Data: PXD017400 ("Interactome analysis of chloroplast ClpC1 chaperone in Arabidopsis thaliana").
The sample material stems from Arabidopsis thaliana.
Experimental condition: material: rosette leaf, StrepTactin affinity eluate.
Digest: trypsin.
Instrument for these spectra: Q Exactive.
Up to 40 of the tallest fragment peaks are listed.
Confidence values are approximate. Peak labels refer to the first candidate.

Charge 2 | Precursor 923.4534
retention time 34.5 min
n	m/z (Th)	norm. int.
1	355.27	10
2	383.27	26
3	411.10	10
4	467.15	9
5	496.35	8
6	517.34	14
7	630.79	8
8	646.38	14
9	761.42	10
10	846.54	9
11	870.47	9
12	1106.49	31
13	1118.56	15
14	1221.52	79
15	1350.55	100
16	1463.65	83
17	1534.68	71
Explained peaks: y3-H2O 355.27, b4 383.27, b5 496.35, y5 517.34, y6 646.38, y7 761.42, y10 1106.49, y11 1221.52, y12 1350.55, y13 1463.65, y14 1534.68
Possible sequences:
1) VVLALEDDDDDEGSLIK [confident, 99%]
Formula: C78H128N18O33; Calculated monoisotopic mass: 1844.8891 Da; Error: +1.7 ppm; Bond coverage: 8 of 16; Observed mass: 1844.892 Da